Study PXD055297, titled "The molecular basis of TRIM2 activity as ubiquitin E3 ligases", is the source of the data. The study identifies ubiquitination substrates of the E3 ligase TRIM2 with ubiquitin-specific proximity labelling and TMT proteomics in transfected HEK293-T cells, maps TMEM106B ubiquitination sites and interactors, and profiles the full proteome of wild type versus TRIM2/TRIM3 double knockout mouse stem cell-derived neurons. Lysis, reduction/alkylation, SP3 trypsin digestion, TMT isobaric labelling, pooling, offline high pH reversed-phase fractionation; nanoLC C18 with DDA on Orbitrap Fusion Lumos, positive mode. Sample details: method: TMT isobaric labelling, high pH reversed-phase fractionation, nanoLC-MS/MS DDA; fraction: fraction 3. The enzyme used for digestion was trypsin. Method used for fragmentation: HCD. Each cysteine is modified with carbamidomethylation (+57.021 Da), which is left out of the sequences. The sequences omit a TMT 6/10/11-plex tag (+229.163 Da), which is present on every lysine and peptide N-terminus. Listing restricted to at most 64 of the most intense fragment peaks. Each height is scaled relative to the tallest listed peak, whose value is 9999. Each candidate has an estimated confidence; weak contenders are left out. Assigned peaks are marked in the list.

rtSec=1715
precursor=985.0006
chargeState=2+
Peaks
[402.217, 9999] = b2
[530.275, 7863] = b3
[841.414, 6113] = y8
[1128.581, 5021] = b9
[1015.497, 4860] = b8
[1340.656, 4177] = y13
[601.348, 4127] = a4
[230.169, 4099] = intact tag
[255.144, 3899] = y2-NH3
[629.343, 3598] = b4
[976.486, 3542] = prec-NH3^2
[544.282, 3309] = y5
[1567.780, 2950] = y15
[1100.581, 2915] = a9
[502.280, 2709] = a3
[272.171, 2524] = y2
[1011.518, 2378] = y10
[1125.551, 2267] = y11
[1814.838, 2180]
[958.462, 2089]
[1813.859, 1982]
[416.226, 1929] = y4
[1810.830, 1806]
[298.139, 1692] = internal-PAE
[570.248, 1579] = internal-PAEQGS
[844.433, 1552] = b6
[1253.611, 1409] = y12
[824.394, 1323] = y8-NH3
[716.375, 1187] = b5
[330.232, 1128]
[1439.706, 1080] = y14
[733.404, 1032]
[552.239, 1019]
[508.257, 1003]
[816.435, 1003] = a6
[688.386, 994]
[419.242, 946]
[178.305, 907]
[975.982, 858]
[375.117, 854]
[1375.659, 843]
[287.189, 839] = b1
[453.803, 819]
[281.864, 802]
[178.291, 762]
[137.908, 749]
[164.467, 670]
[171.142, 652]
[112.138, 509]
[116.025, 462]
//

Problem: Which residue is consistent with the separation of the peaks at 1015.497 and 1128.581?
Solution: The difference is 113.084, which corresponds to leucine or isoleucine (L/I), residue mass 113.084.

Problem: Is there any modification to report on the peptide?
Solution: No.

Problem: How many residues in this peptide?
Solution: It has 17 residues.

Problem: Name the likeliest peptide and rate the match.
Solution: GDQVSQNGLPAEQGSPR
Match probability: 0.99

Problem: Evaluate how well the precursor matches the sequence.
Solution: Taking 985.0005 as the calculated m/z, the error equals +0.1 ppm.

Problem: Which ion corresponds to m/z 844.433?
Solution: Peak m/z 844.433 -> b6: the first 6 residues (GDQVSQ), charge 1+.

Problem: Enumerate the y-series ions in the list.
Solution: y2, y4, y5, y8, y10, y11, y12, y13, y14 and y15.